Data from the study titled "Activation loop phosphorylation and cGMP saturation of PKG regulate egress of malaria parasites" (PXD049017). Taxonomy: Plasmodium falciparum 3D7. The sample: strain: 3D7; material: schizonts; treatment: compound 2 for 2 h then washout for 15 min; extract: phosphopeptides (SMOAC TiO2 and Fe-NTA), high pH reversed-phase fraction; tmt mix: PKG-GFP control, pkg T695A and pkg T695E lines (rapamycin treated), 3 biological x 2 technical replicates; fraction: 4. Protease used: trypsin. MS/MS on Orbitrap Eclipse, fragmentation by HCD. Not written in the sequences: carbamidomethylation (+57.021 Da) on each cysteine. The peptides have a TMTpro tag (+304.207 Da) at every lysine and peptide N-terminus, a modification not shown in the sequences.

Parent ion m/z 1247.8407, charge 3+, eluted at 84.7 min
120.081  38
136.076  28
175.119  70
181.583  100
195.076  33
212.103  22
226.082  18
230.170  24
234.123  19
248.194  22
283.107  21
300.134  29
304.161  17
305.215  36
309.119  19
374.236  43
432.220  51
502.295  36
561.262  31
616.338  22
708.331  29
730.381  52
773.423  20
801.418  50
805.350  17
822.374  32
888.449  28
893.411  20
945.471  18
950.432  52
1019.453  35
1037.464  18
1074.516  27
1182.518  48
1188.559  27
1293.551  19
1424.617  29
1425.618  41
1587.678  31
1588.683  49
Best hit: S[Phospho]QNNASGENFSQM[Oxidation]NFYNQYS[Phospho]GANFEQER
Estimated probability: 99%
Mods: phosphorylation on S1, oxidation on M13 and phosphorylation on S20 | Calculated monoisotopic mass: 3740.4837 Da | Mass error: +4.4 ppm | Intensity explained: 69% | Bond coverage: 8 of 27 | Source protein: Inner membrane complex protein 1c, putative (PF3D7_1003600, Q8IK01) | Protein positions: 220-247 | Measured neutral mass: 3740.500 Da | Residues whose order the peaks leave open: S1-S20
Labelled peaks: immonium F = 120.08; immonium Y = 136.08; y1 = 175.12; y2 = 304.16; cleaved tag = 305.22; y3 = 432.22; b2-H3PO4 = 502.30; y4 = 561.26; b3-H3PO4 = 616.34; y5 = 708.33; b4-H3PO4 = 730.38; b5-H3PO4 = 801.42; y6-NH3 = 805.35; y6 = 822.37; b6-H3PO4 = 888.45; y7 = 893.41; b7-H3PO4 = 945.47; y8 = 950.43; y9-H3PO4 = 1019.45; b8-H3PO4 = 1074.52; y10-H3PO4 = 1182.52; b9-H3PO4 = 1188.56; y12-H3PO4 = 1424.62; y12-H3PO4 13C = 1425.62; y13-H3PO4 = 1587.68; y13-H3PO4 13C = 1588.68